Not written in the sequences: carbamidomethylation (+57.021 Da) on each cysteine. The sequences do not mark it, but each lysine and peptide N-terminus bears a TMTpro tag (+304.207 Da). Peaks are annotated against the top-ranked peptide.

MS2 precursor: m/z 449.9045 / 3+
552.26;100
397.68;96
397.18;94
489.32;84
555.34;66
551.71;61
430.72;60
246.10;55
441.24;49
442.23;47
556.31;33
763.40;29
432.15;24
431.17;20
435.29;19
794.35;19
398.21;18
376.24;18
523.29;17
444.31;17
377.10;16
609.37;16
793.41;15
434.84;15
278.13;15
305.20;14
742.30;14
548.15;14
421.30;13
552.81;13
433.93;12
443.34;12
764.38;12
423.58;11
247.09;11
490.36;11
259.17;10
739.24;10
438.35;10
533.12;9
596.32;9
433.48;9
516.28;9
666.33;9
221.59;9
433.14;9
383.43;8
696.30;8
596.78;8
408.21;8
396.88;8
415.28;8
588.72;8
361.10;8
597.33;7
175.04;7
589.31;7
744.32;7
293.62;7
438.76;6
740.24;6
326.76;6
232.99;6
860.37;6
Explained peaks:
- 175.04: y1+
- 221.59: b1++
- 246.10: y2+
- 278.13: b2++
- 326.76: b3++
- 361.10: y3+
- 397.18: y7++
- 408.21: b4++
- 533.12: y5+
- 552.26: b7++
- 555.34: b2+
- 696.30: y6+
- 793.41: y7+
Putative peptide: HLPYGDDAR - high, 99%
Theoretical neutral mass: 1346.6904 Da
Precursor error: +1.0 ppm
Backbone bonds with an ion: 7 of 8
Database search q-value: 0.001
Protein: Putative transmembrane protein (KY5_4049, A0A291QC49)
Position in protein: 116-124
Organism: Streptomyces formicae
Measured neutral mass: 1346.692 Da
Residues whose order the peaks leave open: G5-D6

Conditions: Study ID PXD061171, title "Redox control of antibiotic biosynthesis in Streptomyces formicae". Sample origin: Streptomyces formicae. Sample details: material: whole-cell biomass; medium: SFM agar; time: 5 days growth. The sample was digested using trypsin. Instrument: Orbitrap Eclipse; fragmentation: CID. Fragment masses are of low resolution, good to about 0.5 m/z.